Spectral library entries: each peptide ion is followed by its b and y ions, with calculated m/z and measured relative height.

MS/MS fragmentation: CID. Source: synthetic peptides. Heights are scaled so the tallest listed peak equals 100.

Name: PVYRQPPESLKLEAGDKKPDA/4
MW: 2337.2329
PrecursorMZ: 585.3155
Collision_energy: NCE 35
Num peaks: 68
197.1284 12 b2
205.0819 1 y2
215.6185 2 y4^2
225.1220 1 y6^3
244.1292 3 y7^3
258.6501 4 b4^2
267.8082 1 y8^3
279.6659 6 y5^2
302.1347 31 y3
322.6794 29 b5^2
337.1794 3 y6^2
360.1918 2 b3
365.6901 13 y7^2
371.2057 27 b6^2
419.7321 8 b7^2
430.2296 14 y4
432.5751 1 b11^3
465.7300 5 y9^2
470.2697 11 b12^3
484.2534 25 b8^2
513.2839 5 b13^3
516.2929 14 b4
522.2720 16 y10^2
527.7695 14 b9^2
533.2859 8 y15^3
536.9630 6 b14^3
555.9702 15 b15^3
558.3246 37 y5
586.3195 1 y11^2
594.3124 7 b16^3
637.0108 5 b17^3
642.8615 12 y12^2
644.3515 69 b5
648.3589 21 b11^2
660.3568 14 y18^3
673.3515 10 y6
679.7091 33 b18^3
686.3776 31 y13^2
704.9010 9 b12^2
712.0600 11 b19^3
714.7112 2 y19^3
730.3730 25 y7
741.4042 13 b6
750.8989 24 y14^2
769.4223 100 b13^2
799.4252 87 y15^2
801.4101 28 y8
804.9409 5 b14^2
833.4516 7 b15^2
838.4570 1 b7
847.9516 29 y16^2
890.9650 21 b16^2
911.9809 13 y17^2
930.4527 11 y9
955.0125 10 b17^2
967.4996 13 b8
1019.0600 2 b18^2
1043.5367 9 y10
1054.5316 3 b9
1067.5864 1 b19^2
1071.5631 3 y19^2
1167.6157 9 b10
1171.6317 1 y11
1284.7158 1 y12
1295.7107 1 b11
1371.7478 1 y13
1537.8373 1 b13
1597.8431 1 y15

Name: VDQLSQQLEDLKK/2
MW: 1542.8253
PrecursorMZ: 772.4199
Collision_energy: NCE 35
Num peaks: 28
275.2078 6 y2
343.1612 23 b3
373.2263 1 y6^2
388.2918 21 y3
437.2556 1 y7^2
456.2453 11 b4
501.2849 3 y8^2
503.3188 21 y4
543.2773 7 b5
544.8010 9 y9^2
601.3430 11 y10^2
632.3614 27 y5
665.3723 44 y11^2
671.3359 9 b6
699.3672 4 b12^2
722.8857 32 y12^2
745.4454 36 y6
799.3945 10 b7
873.5040 23 y7
912.4785 11 b8
1001.5626 21 y8
1041.5211 12 b9
1088.5946 100 y9
1156.5481 19 b10
1201.6787 25 y10
1269.6321 13 b11
1329.7373 1 y11
1397.7271 2 b12

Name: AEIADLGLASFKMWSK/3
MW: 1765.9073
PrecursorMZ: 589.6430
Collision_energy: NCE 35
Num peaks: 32
201.0870 6 b2
234.1448 1 y2
276.1360 1 y4^2
314.1711 3 b3
340.1834 1 y5^2
385.2082 2 b4
413.7177 1 y6^2
420.2242 1 y3
457.2336 1 y7^2
492.7522 1 y8^2
500.2351 1 b5
549.2943 1 y9^2
551.2646 1 y4
577.8050 10 y10^2
608.8323 1 b12^2
613.3192 1 b6
634.3470 3 y11^2
670.3406 1 b7
674.3525 1 b13^2
679.3596 1 y5
691.8605 12 y12^2
727.3790 40 y13^2
783.4247 1 b8
783.9211 100 y14^2
810.9081 1 b15^2
826.4280 1 y6
848.4424 2 y15^2
854.4618 1 b9
984.4971 1 y8
1088.5623 1 b11
1097.5812 1 y9
1216.6572 1 b12

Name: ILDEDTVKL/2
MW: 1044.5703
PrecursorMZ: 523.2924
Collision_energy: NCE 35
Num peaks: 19
227.1754 21 b2
260.1969 9 y2
288.1736 1 y5^2
342.2024 5 b3
352.6949 1 y6^2
359.2653 1 y3
410.2083 1 y7^2
457.7451 8 b8^2
460.3130 3 y4
466.7504 3 y8^2
471.2449 2 b4
575.3399 4 y5
586.2719 2 b5
687.3196 2 b6
704.3825 8 y6
786.3880 18 b7
819.4094 100 y7
914.4829 8 b8
932.4935 11 y8

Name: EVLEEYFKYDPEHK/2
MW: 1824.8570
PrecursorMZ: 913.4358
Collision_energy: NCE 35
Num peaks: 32
284.1717 7 y2
342.2024 1 b3
413.2143 1 y3
471.2449 1 b4
510.2671 86 y4
532.2640 1 y8^2
600.2875 2 b5
601.2924 1 b9^2
613.7957 1 y9^2
625.2940 8 y5
658.8059 1 b10^2
678.3170 3 y10^2
707.3323 1 b11^2
742.8383 3 y11^2
763.3509 6 b6
788.3574 17 y6
799.3803 11 y12^2
840.3831 18 b13^2
848.9145 2 y13^2
916.4523 1 y7
1038.5143 3 b8
1063.5208 13 y8
1201.5775 10 b9
1226.5841 13 y9
1316.6045 100 b10
1355.6266 7 y10
1413.6572 1 b11
1484.6692 2 y11
1542.6998 11 b12
1597.7533 1 y12
1679.7588 2 b13
1696.8217 1 y13

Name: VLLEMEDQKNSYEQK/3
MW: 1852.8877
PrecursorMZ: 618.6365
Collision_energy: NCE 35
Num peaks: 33
213.1598 5 b2
275.1714 1 y2
284.1423 1 y4^2
326.2438 1 b3
384.6798 1 y6^2
404.2140 1 y3
448.7273 1 y7^2
455.2864 1 b4
512.7565 2 y8^2
543.7786 1 b9^2
567.2773 1 y4
570.2700 1 y9^2
586.3269 2 b5
600.8001 2 b10^2
634.7913 2 y10^2
644.3161 1 b11^2
654.3093 1 y5
700.3115 9 y11^2
715.3695 1 b6
725.8478 1 b12^2
764.8328 16 y12^2
768.3522 1 y6
790.3691 1 b13^2
821.3749 100 y13^2
830.3964 1 b7
854.3984 1 b14^2
877.9169 7 y14^2
896.4472 1 y7
958.4550 1 b8
1024.5059 1 y8
1086.5499 1 b9
1139.5327 1 y9
1200.5929 1 b10

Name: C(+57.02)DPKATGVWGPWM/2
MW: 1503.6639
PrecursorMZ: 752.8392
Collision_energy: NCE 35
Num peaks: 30
276.0649 10 b2
336.1376 9 y2
337.1523 2 b6^2
373.1176 3 b3
415.1973 2 b8^2
433.1904 38 y3
490.2119 50 y4
501.2126 6 b4
508.2369 5 b9^2
536.7477 9 b10^2
572.2497 29 b5
585.2740 13 b11^2
615.3104 94 y11^2
672.8239 17 y12^2
673.2974 31 b6
676.2912 100 y5
678.3137 47 b12^2
730.3188 22 b7
775.3596 5 y6
829.3873 86 b8
832.3810 17 y7
933.4287 11 y8
1004.4658 10 y9
1015.4666 76 b9
1072.4880 51 b10
1132.5608 2 y10
1169.5408 3 b11
1229.6135 32 y11
1344.6405 1 y12
1355.6201 1 b12

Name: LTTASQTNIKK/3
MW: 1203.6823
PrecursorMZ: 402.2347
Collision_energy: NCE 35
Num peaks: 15
138.1075 1 y2^2
215.1390 82 b2
366.2242 6 y6^2
474.2558 2 b5
502.3347 4 y4
529.7957 3 b10^2
546.3064 100 y10^2
602.3144 1 b6
603.3824 6 y5
703.3621 1 b7
731.4410 1 y6
817.4050 1 b8
818.4730 3 y7
889.5101 1 y8
930.4891 1 b9